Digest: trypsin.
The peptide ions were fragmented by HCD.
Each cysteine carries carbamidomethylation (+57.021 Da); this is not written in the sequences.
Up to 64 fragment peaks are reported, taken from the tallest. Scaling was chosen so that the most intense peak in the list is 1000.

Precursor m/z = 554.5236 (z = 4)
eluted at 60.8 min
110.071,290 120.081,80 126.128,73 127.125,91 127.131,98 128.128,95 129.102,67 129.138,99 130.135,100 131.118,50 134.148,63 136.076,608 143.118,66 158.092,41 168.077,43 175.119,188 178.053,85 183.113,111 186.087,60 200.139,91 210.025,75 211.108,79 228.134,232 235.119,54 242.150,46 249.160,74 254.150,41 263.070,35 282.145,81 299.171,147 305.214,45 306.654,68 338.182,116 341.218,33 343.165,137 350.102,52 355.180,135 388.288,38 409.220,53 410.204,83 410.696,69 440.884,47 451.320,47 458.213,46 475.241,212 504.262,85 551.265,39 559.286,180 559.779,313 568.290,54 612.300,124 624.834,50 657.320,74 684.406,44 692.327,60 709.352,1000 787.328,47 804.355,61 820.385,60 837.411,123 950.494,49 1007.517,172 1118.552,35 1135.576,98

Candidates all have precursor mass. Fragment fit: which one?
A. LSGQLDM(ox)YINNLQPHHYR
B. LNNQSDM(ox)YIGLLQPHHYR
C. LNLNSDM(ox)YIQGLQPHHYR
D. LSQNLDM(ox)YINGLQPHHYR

Candidate C. A count of matched b and y ions gives 9 for A, 10 for B, 18 for C and 11 for D.

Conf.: 99%
Labelled peaks: 709.352: y(5), 136.076: imm. Y, 559.779: y(9)-NH3(2+), 110.071: imm. H, 228.134: b(2), 475.241: y(3), 175.119: y(1), 1007.517: y(8), 299.171: IQG internal, 355.180: y(5)(2+), 612.300: y(4), 837.411: y(6), 338.182: y(2), 1135.576: y(9), 200.139: a(2), 504.262: y(8)(2+), 211.108: b(2)-NH3, 657.320: b(6), 410.696: y(6)-NH3(2+), 306.654: y(4)(2+), 804.355: b(7), 186.087: QG internal, 692.327: y(5)-NH3, 820.385: y(6)-NH3, 568.290: y(9)(2+), 235.119: PH internal, 350.102: SDM(ox) internal, 624.834: y(10)(2+), 950.494: y(7), 787.328: b(7)-NH3, 458.213: y(3)-NH3, 242.150: IQ internal, 158.092: y(1)-NH3, 1118.552: y(9)-NH3, 263.070: DM(ox) internal, 341.218: b(3)